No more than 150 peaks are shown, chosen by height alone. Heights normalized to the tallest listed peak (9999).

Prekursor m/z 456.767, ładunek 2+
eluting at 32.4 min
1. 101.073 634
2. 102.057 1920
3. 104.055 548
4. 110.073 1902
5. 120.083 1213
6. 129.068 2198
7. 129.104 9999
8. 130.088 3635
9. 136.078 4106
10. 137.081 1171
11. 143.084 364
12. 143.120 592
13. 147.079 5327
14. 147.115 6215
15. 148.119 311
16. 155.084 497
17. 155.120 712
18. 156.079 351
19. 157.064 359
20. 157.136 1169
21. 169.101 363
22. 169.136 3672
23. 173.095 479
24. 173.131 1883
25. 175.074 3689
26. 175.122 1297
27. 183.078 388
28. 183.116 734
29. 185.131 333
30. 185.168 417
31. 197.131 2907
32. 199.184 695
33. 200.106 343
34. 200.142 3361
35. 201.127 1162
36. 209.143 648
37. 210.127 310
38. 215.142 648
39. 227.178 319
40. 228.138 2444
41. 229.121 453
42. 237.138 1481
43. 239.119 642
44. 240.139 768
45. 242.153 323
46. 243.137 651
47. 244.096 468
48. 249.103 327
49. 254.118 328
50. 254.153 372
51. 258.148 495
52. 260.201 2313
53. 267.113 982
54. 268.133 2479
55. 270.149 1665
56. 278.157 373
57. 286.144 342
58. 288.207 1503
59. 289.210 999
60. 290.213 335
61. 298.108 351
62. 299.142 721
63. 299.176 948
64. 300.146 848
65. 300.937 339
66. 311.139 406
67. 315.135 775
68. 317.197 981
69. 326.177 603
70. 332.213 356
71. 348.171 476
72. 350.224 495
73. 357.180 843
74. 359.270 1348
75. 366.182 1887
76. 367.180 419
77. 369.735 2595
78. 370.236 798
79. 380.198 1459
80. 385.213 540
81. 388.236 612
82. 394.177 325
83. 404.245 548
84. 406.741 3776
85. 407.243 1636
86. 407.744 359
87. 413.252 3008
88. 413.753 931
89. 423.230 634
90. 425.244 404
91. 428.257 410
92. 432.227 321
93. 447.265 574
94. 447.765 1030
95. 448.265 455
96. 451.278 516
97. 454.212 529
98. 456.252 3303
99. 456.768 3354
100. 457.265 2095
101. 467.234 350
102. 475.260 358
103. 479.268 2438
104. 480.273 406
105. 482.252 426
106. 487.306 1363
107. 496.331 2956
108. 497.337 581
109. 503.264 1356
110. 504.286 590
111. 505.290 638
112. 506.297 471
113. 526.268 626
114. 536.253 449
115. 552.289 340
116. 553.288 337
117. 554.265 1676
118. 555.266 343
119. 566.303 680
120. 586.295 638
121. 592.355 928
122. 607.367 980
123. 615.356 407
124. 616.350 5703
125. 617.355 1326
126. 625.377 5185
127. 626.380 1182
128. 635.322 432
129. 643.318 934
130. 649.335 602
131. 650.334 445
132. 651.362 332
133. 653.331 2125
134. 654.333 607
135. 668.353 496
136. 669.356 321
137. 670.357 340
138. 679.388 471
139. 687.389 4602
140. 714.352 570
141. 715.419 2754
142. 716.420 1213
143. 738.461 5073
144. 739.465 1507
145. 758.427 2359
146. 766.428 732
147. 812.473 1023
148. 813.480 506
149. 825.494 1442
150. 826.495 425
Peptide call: SSLEHVLK (confidence 0.99)
Modifications: none
Cleavages seen: 7 of 7
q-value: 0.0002
From protein: Ribonuclease P protein component (rnpA, A0A1D2JZ89)
Protein positions: 101-108
Taxon: Brochothrix thermosphacta
Neutral mass: 911.519 Da
Residues whose order the peaks leave open: none
Peak labels: y(1)-H2O 129.104; y(1) 147.115; a(2) 147.079; y(5) 625.377; y(6) 738.461; b(2) 175.074; y(1)-NH3 130.088; p 2+ 456.768; y(7) 2+ 413.252; y(4) 496.331; y(6) 2+ 369.735; internal-LEHV 479.268; y(2) 260.201; b(6) 653.331; p 2+ isotope 457.265; immonium E 102.057; immonium H 110.073; internal-EHV 366.182; b(5) 554.265; b(3)-H2O 270.149; y(6) isotope 739.465; internal-LEH 380.198; y(7) 825.494; y(3) 359.270; y(5) isotope 626.380; p-H2O 2+ 447.765; y(5)-H2O 607.367; y(7) 2+ isotope 413.753; y(6) 2+ isotope 370.236; b(7) 766.428; a(5) 526.268; b(6) isotope 654.333; y(4) isotope 497.337; y(7)-H2O 2+ 404.245; internal-HVL 350.224; internal-EHV-H2O 348.171; p-H2O 2+ isotope 448.265; b(5)-H2O 536.253; b(6)-H2O 635.322; y(7) isotope 826.495; internal-LEHV isotope 480.273; b(2)-H2O 157.064; internal-SLEH 467.234; b(5) isotope 555.266; y(1) isotope 148.119

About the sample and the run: The sample: material: bacterial cells; medium: meat simulation medium; time: exponential growth phase. Protease: trypsin. Setup: Q Exactive HF-X, HCD.